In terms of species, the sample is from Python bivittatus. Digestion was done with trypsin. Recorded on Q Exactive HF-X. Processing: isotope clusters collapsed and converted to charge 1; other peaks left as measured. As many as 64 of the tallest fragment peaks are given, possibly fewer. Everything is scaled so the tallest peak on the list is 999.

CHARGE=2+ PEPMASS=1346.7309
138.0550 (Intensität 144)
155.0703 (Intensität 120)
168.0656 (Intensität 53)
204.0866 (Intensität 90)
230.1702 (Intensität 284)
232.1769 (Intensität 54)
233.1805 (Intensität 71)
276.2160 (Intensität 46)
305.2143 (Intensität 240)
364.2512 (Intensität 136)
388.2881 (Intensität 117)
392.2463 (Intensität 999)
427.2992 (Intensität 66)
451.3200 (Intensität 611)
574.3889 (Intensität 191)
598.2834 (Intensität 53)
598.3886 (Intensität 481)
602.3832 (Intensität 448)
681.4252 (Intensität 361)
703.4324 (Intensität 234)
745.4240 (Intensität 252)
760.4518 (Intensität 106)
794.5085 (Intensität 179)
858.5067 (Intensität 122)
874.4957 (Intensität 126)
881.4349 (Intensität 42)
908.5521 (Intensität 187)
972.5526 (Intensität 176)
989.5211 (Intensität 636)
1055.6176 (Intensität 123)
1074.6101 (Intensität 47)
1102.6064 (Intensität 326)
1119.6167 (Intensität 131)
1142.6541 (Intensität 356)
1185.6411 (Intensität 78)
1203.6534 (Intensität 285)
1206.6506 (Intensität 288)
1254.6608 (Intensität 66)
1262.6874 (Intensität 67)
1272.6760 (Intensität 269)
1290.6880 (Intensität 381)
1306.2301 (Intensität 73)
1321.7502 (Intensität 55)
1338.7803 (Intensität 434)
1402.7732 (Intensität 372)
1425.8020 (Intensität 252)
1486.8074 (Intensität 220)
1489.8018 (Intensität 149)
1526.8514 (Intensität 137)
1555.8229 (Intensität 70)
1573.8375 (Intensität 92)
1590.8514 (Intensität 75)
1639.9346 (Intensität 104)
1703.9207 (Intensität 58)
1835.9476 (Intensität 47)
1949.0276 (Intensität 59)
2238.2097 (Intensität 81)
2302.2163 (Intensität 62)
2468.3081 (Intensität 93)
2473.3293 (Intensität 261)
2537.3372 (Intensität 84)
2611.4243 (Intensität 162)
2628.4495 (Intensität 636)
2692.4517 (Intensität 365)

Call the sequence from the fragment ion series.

The precursor m/z of 1346.7309 at charge 2+ translates to a neutral mass of 2691.447 Da.

Series: y; read from: C-terminus; start: water plus a proton (19.018):
y1 451.3200: +432.3022 = K(+304.21)
y2 598.3886: +147.0686 = F
y3 745.4240: +147.0354 = M(+15.99)
y4 858.5067: +113.0827 = L/I
y5 972.5526: +114.0459 = N
y6 1119.6167: +147.0641 = F
y7 1206.6506: +87.0339 = S
y9 1402.7732: +196.1226 = possibly P + V (order not shown)
y10 1489.8018: +87.0286 = S
y11 1590.8514: +101.0496 = T
y12 1703.9207: +113.0693 = L/I
Intact peptide (MH+) less the final y ion: 988.53 = an unassigned stretch

b ions: N-terminus first, starting mass one proton (1.007):
b1 392.2463: +391.2390 = S with the terminal +304.21
b3 602.3832: +210.1369 = possibly L/I + P (order not shown)
b4 703.4324: +101.0492 = T
b5 760.4518: +57.0194 = G
b6 874.4957: +114.0439 = N
b7 989.5211: +115.0254 = D
b8 1102.6064: +113.0853 = L/I
b9 1203.6534: +101.0470 = T
b10 1290.6880: +87.0346 = S
b12 1486.8074: +196.1194 = possibly P + V (order not shown)
b13 1573.8375: +87.0301 = S

Reading, N- to C-terminus: (tmtpro)-S[210.1369]TGNDLTS[196.1194]SFNLM(ox)FK(tmtpro) (unresolved stretches are given as masses). L is written for L/I.

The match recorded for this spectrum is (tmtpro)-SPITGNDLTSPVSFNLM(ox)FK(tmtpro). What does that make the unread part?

210.1369 = PI (calculated 210.137)
196.1194 = PV (calculated 196.121)
Whole peptide: calculated 2691.444 Da, measured 2691.447.

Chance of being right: 0.99
Labelled peaks:
b1: 392.2463
b7: 989.5211
y1: 451.3200
y2: 598.3886
b3: 602.3832
y9-CH4SO: 1338.7803
b10: 1290.6880
y9: 1402.7732
parent: 2692.4517
y3-CH4SO: 681.4252
y7-CH4SO: 1142.6541
b8: 1102.6064
y7: 1206.6506
b9: 1203.6534
b10-H2O: 1272.6760
y3: 745.4240
y10-CH4SO: 1425.8020
tag ion: 305.2143
b4: 703.4324
b12: 1486.8074
a3: 574.3889
y5-CH4SO: 908.5521
y4-CH4SO: 794.5085
y5: 972.5526
y10: 1489.8018
y11-CH4SO: 1526.8514
a1: 364.2512
y6: 1119.6167
b6: 874.4957
y6-CH4SO: 1055.6176
y4: 858.5067
b5: 760.4518
y12-CH4SO: 1639.9346
b13: 1573.8375
b9-H2O: 1185.6411
y11: 1590.8514
b13-H2O: 1555.8229
a10: 1262.6874
y12: 1703.9207
int(PITGND): 598.2834
a8: 1074.6101